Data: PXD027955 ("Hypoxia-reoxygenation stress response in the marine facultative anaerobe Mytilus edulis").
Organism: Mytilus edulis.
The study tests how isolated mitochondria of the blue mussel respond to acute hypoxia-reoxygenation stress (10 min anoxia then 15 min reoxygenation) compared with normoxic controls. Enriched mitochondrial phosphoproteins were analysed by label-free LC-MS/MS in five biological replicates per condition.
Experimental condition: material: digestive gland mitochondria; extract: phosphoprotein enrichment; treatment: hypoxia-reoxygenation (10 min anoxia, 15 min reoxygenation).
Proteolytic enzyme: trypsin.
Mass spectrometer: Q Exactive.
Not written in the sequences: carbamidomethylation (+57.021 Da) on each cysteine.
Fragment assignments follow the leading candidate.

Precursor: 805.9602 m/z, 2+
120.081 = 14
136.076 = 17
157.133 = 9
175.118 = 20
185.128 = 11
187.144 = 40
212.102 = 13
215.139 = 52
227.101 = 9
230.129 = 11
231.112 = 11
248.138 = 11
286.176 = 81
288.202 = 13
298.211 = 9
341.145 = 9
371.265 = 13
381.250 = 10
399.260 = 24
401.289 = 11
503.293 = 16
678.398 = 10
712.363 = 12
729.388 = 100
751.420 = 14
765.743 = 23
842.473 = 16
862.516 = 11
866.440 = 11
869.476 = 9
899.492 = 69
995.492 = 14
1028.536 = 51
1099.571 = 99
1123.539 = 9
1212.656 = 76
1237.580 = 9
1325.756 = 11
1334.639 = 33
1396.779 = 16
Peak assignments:
internal IA-CO 157.133
y1 175.118
internal IA 185.128
a2 187.144
b2 215.139
internal PE 227.101
b3 286.176
internal IAI 298.211
internal PEN 341.145
a4 371.265
b4-H2O 381.250
b4 399.260
y4 503.293
y6-NH3 712.363
y6 729.388
y7 842.473
y8 899.492
y9 1028.536
y10 1099.571
y11 1212.656
y13 1396.779
Best match: TIAIIAEGIPENLTR [99%]
Mods: none; Theoretical neutral mass: 1609.9039 Da; Precursor error: +1.2 ppm; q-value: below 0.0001